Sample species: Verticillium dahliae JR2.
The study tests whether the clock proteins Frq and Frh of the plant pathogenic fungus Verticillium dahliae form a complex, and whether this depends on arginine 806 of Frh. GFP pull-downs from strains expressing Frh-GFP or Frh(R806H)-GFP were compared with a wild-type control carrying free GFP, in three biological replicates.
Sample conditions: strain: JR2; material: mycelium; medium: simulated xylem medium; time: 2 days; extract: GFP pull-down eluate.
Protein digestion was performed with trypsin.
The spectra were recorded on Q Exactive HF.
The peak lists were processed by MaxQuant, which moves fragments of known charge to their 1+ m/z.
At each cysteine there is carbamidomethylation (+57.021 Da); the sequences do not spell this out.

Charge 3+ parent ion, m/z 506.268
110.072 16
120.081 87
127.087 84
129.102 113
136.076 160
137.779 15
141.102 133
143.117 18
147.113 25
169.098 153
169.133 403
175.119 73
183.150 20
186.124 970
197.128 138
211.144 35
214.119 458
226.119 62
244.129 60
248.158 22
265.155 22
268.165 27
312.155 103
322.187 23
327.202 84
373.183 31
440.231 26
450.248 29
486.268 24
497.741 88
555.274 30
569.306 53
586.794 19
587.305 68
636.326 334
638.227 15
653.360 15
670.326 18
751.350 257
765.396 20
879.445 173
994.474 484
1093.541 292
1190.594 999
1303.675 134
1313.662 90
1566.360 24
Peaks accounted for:
* 175.119 = y1 +R
* 322.187 = y2 +F
* 450.248 = y3 +Q
* 636.326 = y4 +W
* 751.350 = y5 +D
* 879.445 = y6 +K
* 440.231 = y6²⁺
* 994.474 = y7 +D
* 497.741 = y7²⁺
* 1093.541 = y8 +V
* 1190.594 = y9 +P
* 1303.675 = y10 +I
* 214.119 = b2 +NV
* 327.202 = b3 +I
* 586.794 = y9-H2O²⁺
* 186.124 = a2
* 169.133 = int. PV-CO
* 183.150 = int. IP-CO
* 197.128 = int. PV
* 211.144 = int. IP
* 244.129 = int. DK
* 312.155 = int. PVD
* 555.274 = int. PVDKD
* 120.081 = F immonium
First choice: NVIPVDKDWQFR
Match confidence: 99%
Other possibilities: nothing close
Formula: C70H105N19O19
Theoretical neutral mass: 1515.7834 Da
Share of listed intensity explained: 82%
Backbone bonds with an ion: 10 of 11
Order not fixed by the main ion series: N1-V2